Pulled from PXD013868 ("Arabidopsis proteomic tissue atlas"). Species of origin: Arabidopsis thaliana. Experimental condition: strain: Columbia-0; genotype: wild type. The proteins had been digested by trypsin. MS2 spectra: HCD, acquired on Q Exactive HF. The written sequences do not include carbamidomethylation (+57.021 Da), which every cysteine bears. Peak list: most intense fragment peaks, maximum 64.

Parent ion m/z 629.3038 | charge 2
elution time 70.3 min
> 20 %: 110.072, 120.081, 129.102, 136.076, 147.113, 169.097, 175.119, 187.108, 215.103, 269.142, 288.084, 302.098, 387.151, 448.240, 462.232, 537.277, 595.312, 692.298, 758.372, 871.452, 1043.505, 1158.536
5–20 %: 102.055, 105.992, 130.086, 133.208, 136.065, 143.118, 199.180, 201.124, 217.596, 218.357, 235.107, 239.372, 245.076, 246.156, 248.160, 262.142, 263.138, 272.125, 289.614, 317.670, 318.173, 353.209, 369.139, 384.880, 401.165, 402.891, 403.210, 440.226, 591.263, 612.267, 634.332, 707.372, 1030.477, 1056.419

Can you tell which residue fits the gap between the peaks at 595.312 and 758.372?
Gap of 163.060 observed, consistent with residue mass 163.063 for tyrosine (Y).

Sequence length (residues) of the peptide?
Peptide length = 11 residues.

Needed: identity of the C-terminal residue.
K (lysine).

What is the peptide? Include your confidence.
VDGDIYFSVDK
How sure: almost certain

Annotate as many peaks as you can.
| m/z | ion |
|---|---|
| 1043.51 | y9 |
| 758.37 | y6 |
| 1158.54 | y10 |
| 215.10 | b2 |
| 187.11 | a2 |
| 595.31 | y5 |
| 129.10 | y1-18 |
| 387.15 | b4 |
| 448.24 | y4 |
| 136.08 | imm(Y) |
| 288.08 | DGD internal |
| 871.45 | y7 |
| 120.08 | imm(F) |
| 147.11 | y1 |
| 262.14 | y2 |
| 130.09 | y1-17 |
| 401.17 | DGDI internal |
| 272.13 | b3 |
| 369.14 | b4-18 |
| 235.11 | FS internal |